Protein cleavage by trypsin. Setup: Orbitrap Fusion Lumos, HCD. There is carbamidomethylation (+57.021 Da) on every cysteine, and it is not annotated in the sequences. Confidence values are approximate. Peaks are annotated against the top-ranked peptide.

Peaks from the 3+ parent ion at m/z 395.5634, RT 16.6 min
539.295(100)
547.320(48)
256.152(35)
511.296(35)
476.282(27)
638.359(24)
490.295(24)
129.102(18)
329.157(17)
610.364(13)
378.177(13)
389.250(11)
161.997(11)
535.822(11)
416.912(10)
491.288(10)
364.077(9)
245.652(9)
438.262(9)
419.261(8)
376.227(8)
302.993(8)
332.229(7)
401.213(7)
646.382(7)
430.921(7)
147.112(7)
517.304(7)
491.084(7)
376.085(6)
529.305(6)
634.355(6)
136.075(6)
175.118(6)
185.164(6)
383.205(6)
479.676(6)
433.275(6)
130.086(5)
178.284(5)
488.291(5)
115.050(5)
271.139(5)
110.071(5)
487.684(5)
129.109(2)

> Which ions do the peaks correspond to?
ion	m/z
y1-H2O	129.102
y1-NH3	130.086
y1	147.112
b3	329.157
ASK[GG]-H2O internal	383.205
y2	389.250
ASK[GG] internal	401.213
y3	476.282
a5	511.296
y4-H2O	529.305
b5	539.295
y4	547.320
a6	610.364
b6	638.359
y5	646.382

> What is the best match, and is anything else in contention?
DGRPLVASK[GG]K (very high)

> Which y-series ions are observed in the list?
y1, y2, y3, y4 and y5.

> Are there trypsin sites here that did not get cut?
The peptide contains none.

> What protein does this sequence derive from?
Titin (Ttn, A2ASS6), residues 4941 to 4950.

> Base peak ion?
Assignment for m/z 539.295: b5, i.e. the first 5 residues (DGRPL), charge 1+.